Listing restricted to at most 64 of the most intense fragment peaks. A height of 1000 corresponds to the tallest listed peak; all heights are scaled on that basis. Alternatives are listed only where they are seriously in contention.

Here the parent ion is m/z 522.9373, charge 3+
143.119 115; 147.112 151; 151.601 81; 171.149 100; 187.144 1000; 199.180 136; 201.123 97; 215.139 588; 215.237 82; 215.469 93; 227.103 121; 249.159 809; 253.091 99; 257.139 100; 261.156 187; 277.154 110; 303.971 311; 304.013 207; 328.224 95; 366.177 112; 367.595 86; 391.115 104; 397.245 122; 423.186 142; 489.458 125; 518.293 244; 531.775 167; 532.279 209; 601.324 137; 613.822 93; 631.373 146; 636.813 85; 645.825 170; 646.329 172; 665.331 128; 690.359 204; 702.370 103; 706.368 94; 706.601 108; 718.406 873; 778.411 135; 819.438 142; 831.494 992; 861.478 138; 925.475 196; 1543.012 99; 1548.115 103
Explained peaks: y1 (147.112), y2 (261.156), y6 (665.331), y7 (778.411), y8 (925.475), y9 2+ (531.775), y11 2+ (645.825), y12 2+ (702.370), b2 (277.154), y8-CH4SO (861.478), y11-H2O 2+ (636.813), a2 (249.159), internal LDH (366.177), y9 2+ M+1 (532.279), y11 2+ M+1 (646.329)
First choice: YLLDHFLSM[Oxidation]GINK
P(correct): 0.98
Theoretical neutral mass: 1565.7912 Da
Mass error: -0.7 ppm
Share of listed intensity explained: 29%
Cleavages seen: 8 of 12
From protein: Kinesin-like protein KIF21A (KIF21A, A0AAA9S5G5)
Protein's organism: Bos taurus
Order not shown by the fragments: L3-D4, S8-I11
Probable co-eluting peptide: TLISILTER [z=2] - b2 (215.139), b3 (328.224), y4 (518.293), y5 (631.373), y6 (718.406), y7 (831.494)

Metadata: The biological source of the sample is Bos taurus. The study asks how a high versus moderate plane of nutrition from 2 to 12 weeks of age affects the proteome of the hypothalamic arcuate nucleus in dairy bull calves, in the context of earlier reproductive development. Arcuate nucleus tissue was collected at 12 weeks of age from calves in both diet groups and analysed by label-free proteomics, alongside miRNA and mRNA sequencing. Digestion enzyme: trypsin. Measured on Q Exactive HF (HCD).